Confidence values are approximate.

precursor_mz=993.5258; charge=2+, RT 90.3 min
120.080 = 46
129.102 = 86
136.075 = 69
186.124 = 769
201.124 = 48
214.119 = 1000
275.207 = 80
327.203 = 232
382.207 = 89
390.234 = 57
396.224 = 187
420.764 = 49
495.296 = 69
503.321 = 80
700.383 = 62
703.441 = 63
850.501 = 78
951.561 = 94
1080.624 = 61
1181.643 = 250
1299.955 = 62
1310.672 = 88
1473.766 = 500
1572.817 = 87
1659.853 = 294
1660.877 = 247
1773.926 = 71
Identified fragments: 120.080 (immonium F); 129.102 (y1-H2O+); 136.075 (immonium Y); 186.124 (a2+); 201.124 (internal IS); 214.119 (b2+); 275.207 (y2+); 327.203 (b3+); 390.234 (y3+); 396.224 (b4-H2O+); 495.296 (b5-H2O+); 503.321 (y4+); 703.441 (y6+); 850.501 (y7+); 951.561 (y8+); 1181.643 (y10+); 1310.672 (y11+); 1473.766 (y12+); 1572.817 (y13+); 1659.853 (y14+)
Rank 1: NVISVYETETFSLIDKK
Probability correct: 99%
Molecular formula: C90H144N20O30; Calculated monoisotopic mass: 1985.0357 Da; Error: +0.7 ppm; Bonds covered: 12 of 16; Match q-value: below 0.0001; Organism: Solanum lycopersicum; Order taken from the database: N1-V2, T8-E9, S12-L13

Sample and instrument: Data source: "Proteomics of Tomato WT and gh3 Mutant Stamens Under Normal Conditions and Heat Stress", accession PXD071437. Species of origin: Solanum lycopersicum. Sample conditions: strain: Micro-Tom; material: stamens from 10 mm floral buds. Proteolytic enzyme: trypsin. Recorded on Q Exactive.